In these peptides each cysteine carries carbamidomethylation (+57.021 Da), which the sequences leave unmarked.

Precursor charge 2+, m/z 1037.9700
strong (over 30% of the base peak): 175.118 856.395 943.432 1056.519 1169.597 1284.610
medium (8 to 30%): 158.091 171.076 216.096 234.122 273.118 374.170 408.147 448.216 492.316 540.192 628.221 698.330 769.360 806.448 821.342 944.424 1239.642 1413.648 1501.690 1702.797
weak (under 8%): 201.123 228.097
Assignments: 158.09 [y1-NH3]; 175.12 [y1]; 201.12 [internal LS]; 216.10 [internal NT]; 273.12 [b3]; 374.17 [b4]; 698.33 [y5]; 769.36 [y6]; 856.40 [y7]; 943.43 [y8]; 1056.52 [y9]; 1169.60 [y10]; 1284.61 [y11]; 1413.65 [y12]
Call: TGNTSNSEDILSSACYTVR
Confidence in the match: firm, 99%
Mods: only the fixed ones
Molecular formula: C83H135N25O35S
Precursor mass error: -0.9 ppm
Explained intensity: 73%
Cleavages seen: 11 of 18
Species: Homo sapiens
Specificity: one end was not made by the enzyme

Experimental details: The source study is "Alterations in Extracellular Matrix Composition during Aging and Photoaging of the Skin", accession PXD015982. The sample originates from Homo sapiens. Digestion protease: trypsin. Data were collected on LTQ Orbitrap Velos.